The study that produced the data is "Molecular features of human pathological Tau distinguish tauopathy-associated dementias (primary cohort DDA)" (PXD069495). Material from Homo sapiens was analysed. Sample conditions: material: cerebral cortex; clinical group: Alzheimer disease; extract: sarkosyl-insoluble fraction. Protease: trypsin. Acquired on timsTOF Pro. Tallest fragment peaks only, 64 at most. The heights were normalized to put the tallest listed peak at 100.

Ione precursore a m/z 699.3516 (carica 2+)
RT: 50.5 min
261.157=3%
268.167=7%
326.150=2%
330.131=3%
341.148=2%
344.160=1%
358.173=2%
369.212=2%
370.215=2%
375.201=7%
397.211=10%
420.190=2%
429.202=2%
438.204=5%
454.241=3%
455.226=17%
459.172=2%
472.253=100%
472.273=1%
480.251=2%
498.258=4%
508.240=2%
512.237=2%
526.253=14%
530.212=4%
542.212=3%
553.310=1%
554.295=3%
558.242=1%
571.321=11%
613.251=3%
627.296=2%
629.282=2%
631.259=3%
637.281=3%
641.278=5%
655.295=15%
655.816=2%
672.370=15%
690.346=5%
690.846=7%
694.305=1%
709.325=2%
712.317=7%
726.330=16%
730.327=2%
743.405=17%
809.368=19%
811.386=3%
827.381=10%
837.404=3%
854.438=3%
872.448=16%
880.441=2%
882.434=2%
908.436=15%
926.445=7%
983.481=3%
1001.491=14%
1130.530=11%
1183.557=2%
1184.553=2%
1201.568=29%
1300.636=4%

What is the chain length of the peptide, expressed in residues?
The peptide is 13 residues long.

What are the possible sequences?
- PVAEEEATVPNNK, probability 99%

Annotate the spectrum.
y2 (261.157), b3 (268.167), internal-AEE (330.131), y3-NH3 (358.173), a4 (369.212), y3 (375.201), b4 (397.211), internal-VAEE (429.202), y4-H2O (454.241), y4-NH3 (455.226), internal-AEEE (459.172), y4 (472.253), a5 (498.258), b5-H2O (508.240), b5 (526.253), y5-NH3 (554.295), y5 (571.321), a6 (627.296), b6-H2O (637.281), b6 (655.295), y6 (672.370), prec-H2O++ (690.346), prec-NH3++ (690.846), b7 (726.330), y7 (743.405), b8-H2O (809.368), b8 (827.381), y8-H2O (854.438), y8 (872.448), b9-H2O (908.436), b9 (926.445), y9-H2O (983.481), y9 (1001.491), y10 (1130.530), y11-H2O (1183.557), y11-NH3 (1184.553), y11 (1201.568), y12 (1300.636)

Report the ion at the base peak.
Ion y4 is the peak at m/z 472.253: the last 4 residues (PNNK), charge 1+.